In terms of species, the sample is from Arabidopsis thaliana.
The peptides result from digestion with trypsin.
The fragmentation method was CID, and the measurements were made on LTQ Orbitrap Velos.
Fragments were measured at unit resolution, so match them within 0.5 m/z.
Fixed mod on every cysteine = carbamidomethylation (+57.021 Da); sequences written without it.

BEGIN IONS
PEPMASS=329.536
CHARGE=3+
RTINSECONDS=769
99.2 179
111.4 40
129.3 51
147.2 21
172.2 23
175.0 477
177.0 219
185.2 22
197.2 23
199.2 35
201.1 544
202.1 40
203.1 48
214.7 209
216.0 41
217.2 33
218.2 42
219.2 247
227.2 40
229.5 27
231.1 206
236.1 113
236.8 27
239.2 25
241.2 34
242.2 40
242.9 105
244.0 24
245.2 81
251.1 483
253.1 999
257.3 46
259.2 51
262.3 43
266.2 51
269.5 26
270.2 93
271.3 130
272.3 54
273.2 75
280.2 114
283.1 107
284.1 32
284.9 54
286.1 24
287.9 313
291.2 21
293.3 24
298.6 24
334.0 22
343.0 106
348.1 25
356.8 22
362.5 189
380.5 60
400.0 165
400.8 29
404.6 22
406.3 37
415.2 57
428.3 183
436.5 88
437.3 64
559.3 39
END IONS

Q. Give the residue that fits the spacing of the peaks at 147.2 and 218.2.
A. It works out to 71.0, which fits alanine (A) (residue mass 71.0).

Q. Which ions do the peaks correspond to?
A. y1 +K = 147.2 | y2 +A = 218.2 | y4 +PI = 428.3 | y4^2 = 214.7 | b2 +IK = 242.2 | b5 +TDT = 559.3 | b5^2 = 280.2 | y2-NH3 = 201.1 | b5-H2O^2 = 271.3

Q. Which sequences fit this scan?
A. IKTDTPIAK
Match confidence: secure

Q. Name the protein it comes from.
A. NADH dehydrogenase [ubiquinone] iron-sulfur protein 1, mitochondrial (EMB1467, Q9FGI6), residues 144 to 152 (other genes whose proteins hold it: 5).

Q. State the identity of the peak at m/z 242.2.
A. The signal at m/z 242.2 corresponds to b2, namely the first 2 residues (IK), charge 1+.

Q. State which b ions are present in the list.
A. b2 and b5.